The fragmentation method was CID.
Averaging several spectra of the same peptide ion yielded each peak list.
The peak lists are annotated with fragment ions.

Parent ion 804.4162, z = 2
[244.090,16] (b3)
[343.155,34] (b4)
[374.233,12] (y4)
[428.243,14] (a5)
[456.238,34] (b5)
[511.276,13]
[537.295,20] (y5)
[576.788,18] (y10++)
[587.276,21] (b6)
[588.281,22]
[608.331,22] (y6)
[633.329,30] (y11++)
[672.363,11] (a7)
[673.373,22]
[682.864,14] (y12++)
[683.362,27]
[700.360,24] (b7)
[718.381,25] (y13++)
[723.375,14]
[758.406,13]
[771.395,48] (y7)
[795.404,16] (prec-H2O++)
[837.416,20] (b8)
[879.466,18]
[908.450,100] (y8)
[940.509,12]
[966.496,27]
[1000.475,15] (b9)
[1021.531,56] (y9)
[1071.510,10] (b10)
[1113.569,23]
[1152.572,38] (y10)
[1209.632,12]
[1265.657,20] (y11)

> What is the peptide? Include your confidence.
GDAVLMLHYAYGAVK
Assignment confidence: 99%

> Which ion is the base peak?
The ion y8 gives the peak at m/z 908.450; it corresponds to the last 8 residues (HYAYGAVK), charge 1+.

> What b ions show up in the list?
b3, b4, b5, b6, b7, b8, b9 and b10.

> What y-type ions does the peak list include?
y4, y5, y6, y7, y8, y9, y10, y11, y12 and y13.